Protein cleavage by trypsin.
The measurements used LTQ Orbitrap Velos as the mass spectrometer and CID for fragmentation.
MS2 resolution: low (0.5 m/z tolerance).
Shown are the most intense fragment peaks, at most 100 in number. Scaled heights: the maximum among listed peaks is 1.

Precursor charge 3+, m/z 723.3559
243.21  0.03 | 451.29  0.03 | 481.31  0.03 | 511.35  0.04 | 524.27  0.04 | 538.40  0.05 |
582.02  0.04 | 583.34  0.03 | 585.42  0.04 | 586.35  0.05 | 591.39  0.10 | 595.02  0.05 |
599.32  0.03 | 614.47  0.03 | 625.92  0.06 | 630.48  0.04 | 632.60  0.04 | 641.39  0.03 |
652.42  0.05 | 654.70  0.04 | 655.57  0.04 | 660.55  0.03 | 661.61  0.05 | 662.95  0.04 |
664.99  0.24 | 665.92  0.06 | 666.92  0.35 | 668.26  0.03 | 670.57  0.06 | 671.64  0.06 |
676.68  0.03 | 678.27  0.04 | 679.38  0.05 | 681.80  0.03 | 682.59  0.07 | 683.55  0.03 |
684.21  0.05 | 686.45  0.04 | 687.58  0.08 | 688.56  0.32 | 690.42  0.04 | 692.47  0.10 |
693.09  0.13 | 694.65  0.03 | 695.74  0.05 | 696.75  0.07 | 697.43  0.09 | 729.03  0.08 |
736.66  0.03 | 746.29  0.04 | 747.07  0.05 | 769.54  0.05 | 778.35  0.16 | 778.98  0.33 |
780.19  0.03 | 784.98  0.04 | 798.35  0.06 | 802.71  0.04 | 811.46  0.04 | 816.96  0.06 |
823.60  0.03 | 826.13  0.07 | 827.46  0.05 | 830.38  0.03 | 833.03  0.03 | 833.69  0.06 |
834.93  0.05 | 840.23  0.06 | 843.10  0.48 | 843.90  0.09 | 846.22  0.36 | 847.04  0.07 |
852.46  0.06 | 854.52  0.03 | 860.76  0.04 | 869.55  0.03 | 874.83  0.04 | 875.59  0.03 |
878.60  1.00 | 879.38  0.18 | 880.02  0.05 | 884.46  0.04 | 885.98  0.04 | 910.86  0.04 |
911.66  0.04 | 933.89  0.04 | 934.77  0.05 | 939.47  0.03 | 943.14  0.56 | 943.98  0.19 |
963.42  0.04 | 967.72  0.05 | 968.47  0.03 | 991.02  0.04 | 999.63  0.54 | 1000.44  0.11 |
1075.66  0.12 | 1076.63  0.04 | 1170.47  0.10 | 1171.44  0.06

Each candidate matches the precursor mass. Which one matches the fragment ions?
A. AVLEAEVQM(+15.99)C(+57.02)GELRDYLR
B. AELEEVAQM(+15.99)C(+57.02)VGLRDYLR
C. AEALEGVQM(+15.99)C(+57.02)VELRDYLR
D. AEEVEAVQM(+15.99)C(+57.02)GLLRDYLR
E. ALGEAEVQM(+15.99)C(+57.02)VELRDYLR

Answer: A

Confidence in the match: 0.99
Ions assigned:
878.60	y14²⁺
943.14	y15²⁺
999.63	y16²⁺
843.10	y13²⁺
666.92	y16³⁺
664.99	y10²⁺
778.35	y12²⁺
591.39	y9²⁺
451.29	y3